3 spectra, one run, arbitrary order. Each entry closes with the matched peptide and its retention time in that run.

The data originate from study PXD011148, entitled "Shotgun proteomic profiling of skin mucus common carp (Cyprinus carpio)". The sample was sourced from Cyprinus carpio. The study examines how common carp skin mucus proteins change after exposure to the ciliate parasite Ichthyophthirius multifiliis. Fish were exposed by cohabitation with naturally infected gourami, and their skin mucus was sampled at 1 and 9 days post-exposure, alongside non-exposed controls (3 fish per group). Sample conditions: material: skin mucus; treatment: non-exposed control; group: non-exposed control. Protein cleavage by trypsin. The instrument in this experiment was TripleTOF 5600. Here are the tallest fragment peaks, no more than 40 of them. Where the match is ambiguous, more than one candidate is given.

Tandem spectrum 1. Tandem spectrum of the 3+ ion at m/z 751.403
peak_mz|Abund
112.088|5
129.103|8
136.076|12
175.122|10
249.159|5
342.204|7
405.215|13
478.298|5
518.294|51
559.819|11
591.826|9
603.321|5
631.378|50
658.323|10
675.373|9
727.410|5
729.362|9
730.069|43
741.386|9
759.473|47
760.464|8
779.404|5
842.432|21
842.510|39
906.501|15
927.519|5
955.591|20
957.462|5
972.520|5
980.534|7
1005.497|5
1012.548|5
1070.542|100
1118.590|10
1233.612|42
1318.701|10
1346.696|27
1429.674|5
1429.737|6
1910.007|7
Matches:
* LDLAGRDLTDYLM(+15.99)KILTER	0.98
Fragment matches:
175.122 → y1
405.215 → y3
518.294 → y4
631.378 → y5
759.473 → y6
906.501 → y7
591.826 → y9²⁺
1012.548 → y17²⁺
342.204 → b3
741.386 → b7
1070.542 → b10
1233.612 → b11
1346.696 → b12
842.510 → y7-CH4SO
955.591 → y8-CH4SO
1429.737 → b13-CH4SO
1318.701 → a12
730.069 → precursor-CH4SO³⁺
112.088 → immonium R-NH3
136.076 → immonium Y
RT: 97.9 min

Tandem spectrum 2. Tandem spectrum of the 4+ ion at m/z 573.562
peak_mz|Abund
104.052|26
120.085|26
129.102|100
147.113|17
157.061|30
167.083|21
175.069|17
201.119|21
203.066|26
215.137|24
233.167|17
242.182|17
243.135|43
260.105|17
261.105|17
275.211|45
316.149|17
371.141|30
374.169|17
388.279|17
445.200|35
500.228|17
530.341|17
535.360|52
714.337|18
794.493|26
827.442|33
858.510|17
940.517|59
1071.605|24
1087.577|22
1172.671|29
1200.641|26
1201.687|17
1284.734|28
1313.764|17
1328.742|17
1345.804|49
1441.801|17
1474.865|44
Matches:
* SDLEMQIEGLREELIFLKK	0.99
Fragment matches:
147.113 → y1
275.211 → y2
535.360 → y4
1345.804 → y11
1474.865 → y12
794.493 → y13²⁺
858.510 → y14²⁺
203.066 → b2
316.149 → b3
445.200 → b4
129.102 → y1-H2O
175.069 → a2
104.052 → immonium M
RT: 87.0 min

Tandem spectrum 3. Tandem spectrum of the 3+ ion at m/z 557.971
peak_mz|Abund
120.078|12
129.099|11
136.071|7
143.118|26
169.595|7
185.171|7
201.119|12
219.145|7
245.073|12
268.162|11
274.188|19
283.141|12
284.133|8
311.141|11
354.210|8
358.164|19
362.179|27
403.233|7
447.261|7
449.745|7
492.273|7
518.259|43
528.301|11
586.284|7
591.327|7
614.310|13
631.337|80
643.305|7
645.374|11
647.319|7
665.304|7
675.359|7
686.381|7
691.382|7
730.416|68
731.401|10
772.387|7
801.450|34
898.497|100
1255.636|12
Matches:
* AVFVDLEPAVIDEVR	0.99
Fragment matches:
274.188 → y2
403.233 → y3
518.259 → y4
631.337 → y5
730.416 → y6
801.450 → y7
898.497 → y8
449.745 → y8²⁺
1255.636 → y11
614.310 → y5-NH3
143.118 → a2
358.164 → int DLE
RT: 80.9 min